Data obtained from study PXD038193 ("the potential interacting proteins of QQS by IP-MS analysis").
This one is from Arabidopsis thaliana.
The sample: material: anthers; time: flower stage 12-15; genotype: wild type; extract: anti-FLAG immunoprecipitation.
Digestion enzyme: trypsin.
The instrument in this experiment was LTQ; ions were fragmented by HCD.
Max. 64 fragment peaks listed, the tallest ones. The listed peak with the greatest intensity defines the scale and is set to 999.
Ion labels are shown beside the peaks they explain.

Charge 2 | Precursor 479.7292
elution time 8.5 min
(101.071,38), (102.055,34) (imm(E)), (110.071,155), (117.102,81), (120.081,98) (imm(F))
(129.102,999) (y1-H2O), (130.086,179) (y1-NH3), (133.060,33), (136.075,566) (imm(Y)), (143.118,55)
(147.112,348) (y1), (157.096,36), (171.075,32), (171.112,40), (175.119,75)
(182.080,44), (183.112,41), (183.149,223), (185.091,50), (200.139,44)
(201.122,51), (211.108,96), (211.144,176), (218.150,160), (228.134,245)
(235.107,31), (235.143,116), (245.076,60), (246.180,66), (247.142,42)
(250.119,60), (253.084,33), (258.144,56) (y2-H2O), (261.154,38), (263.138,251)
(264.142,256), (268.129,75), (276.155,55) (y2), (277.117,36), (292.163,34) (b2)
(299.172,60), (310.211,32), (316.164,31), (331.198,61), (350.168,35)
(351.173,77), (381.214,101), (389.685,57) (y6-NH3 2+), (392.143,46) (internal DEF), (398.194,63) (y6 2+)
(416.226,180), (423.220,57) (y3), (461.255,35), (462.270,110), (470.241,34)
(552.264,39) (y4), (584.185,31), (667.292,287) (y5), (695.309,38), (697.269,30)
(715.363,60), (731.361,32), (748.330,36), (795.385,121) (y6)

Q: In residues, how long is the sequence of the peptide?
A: 7 residues long.

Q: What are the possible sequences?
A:
* YKDEFEK | 0.99

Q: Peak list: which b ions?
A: b2.

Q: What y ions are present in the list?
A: y1, y2, y3, y4, y5 and y6.